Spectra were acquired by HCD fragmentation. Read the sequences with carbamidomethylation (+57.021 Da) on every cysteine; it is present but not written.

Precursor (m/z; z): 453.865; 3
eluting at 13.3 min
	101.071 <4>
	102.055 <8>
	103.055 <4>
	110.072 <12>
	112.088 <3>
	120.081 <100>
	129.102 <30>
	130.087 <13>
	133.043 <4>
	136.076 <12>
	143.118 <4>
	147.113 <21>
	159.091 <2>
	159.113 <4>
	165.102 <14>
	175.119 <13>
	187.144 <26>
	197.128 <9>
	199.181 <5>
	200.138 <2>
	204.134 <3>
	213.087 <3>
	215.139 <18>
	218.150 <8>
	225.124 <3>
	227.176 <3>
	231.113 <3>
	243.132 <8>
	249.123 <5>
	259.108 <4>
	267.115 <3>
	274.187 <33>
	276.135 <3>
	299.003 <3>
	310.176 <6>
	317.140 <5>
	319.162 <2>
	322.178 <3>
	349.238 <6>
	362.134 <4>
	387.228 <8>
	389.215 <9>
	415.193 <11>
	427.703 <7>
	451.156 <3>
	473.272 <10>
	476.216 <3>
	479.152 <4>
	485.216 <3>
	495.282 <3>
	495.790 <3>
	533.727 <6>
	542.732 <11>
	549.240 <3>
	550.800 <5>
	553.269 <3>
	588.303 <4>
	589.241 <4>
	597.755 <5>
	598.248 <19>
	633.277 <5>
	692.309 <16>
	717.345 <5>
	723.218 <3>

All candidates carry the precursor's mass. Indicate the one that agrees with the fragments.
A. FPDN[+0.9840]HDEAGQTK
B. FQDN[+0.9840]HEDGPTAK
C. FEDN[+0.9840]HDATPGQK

(B)
Number of matched b and y ions: 1 for A, 9 for B and 1 for C.

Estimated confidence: very strong
Assigned peaks:
m/z 101.071: imm(Q)
m/z 102.055: imm(E)
m/z 110.072: imm(H)
m/z 120.081: imm(F)
m/z 129.102: y1-H2O
m/z 130.087: y1-NH3
m/z 147.113: y1
m/z 200.138: y2-H2O
m/z 218.150: y2
m/z 259.108: b2-NH3
m/z 276.135: b2
m/z 427.703: y8²⁺
m/z 473.272: y5
m/z 476.216: y9-H2O²⁺
m/z 485.216: y9²⁺
m/z 533.727: y10-H2O²⁺
m/z 542.732: y10²⁺
m/z 588.303: y6
m/z 597.755: y11-H2O²⁺
m/z 717.345: y7